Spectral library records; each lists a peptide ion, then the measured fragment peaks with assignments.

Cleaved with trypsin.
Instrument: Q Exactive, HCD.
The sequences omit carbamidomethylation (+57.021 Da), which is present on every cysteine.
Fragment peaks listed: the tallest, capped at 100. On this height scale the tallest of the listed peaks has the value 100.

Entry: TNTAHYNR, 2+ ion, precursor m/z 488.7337
102.056   4
110.072   44 (Imm-H)
112.087   3 (Imm-R-NH3)
115.051   11
120.081   28
129.066   6
129.103   10
130.066   4
130.087   6
132.081   4
136.076   23 (Imm-Y)
141.103   3
143.045   3
144.080   3
147.113   9
150.059   3
156.077   4
157.061   18
158.093   6 (y1-NH3)
159.092   10
167.045   5
169.098   3
171.076   4
173.129   3
174.087   8
175.119   26 (y1)
185.056   14
185.165   11
186.124   6
187.144   6
199.071   3 (b2-NH3)
202.082   61
213.160   6
214.087   7
215.139   4
216.098   13 (b2)
225.100   4
237.134   4
244.165   3
251.151   3
253.094   9
256.130   31
257.140   3
260.197   4
262.150   5
272.172   18
274.114   5
283.143   8
284.127   5
285.134   4
289.163   4 (y2)
295.145   10 (y4^2)
299.136   6 (b3-H2O)
301.153   6
317.148   3 (b3)
336.130   4
350.219   3
354.141   11
369.214   9
372.184   4 (y6-H2O^2)
373.197   3
375.225   3
381.187   5 (y6^2)
397.257   5
419.204   47
425.214   13
429.700   3 (y7-NH3^2)
438.211   4 (y7^2)
439.232   3
452.225   11 (y3)
459.199   3
467.225   3
467.715   5
471.229   3
471.294   100
476.719   15
479.731   3 (precursor-H2O^2)
480.221   5 (precursor-NH3^2)
496.325   5
509.232   3
518.236   16
527.242   40
532.234   5
536.248   3
553.274   29
574.780   7
583.784   35
589.284   17 (y4)
624.310   3
633.317   12
660.322   14 (y5)
667.328   7
700.342   57
761.370   15 (y6)
808.409   3
814.391   3
837.402   22
875.405   4 (y7)
886.381   4
952.428   16
Certainty: 99%